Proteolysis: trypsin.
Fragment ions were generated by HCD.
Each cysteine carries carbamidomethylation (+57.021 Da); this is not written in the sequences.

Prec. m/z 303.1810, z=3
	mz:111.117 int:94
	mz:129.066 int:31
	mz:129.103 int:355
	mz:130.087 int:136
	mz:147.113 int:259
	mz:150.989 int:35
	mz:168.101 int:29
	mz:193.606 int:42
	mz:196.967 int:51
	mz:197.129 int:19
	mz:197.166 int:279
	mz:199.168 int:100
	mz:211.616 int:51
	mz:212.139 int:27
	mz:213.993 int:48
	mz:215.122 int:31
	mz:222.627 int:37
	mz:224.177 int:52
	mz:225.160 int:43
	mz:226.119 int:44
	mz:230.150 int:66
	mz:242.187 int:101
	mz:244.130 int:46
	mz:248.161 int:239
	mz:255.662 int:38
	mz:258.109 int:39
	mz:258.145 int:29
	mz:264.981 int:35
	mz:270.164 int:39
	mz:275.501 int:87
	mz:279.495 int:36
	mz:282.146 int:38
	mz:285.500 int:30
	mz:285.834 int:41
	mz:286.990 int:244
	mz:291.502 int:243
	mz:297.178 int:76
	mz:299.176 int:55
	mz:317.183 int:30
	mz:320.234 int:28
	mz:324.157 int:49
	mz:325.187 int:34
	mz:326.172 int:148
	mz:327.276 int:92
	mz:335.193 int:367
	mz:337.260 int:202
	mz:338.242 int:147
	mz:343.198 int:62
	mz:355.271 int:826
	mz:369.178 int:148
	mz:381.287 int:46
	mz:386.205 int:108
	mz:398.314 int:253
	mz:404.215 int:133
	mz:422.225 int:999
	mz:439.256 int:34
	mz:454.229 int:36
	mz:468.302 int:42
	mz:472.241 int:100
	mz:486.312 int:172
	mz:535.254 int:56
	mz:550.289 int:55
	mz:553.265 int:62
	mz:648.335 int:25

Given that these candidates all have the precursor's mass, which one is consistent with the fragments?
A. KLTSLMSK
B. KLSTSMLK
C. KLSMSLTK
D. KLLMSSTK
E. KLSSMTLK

KLLMSSTK, option D. In terms of matched b and y ions, the counts are 2 for A, 3 for B, 3 for C, 10 for D and 3 for E.

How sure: very strong
Annotation:
ion	m/z
y1	147.113
y2	248.161
y3	335.193
y3^2	168.101
y4	422.225
y4^2	211.616
y5	553.265
b2	242.187
b3	355.271
b4	486.312
y1-H2O	129.103
y1-NH3	130.087
y2-H2O	230.150
y3-H2O	317.183
y4-H2O	404.215
y5-H2O	535.254
y6-H2O	648.335
b2-H2O	224.177
b2-NH3	225.160
b3-H2O	337.260
b3-NH3	338.242
b4-H2O	468.302
a3	327.276
prec-H2O^3	297.178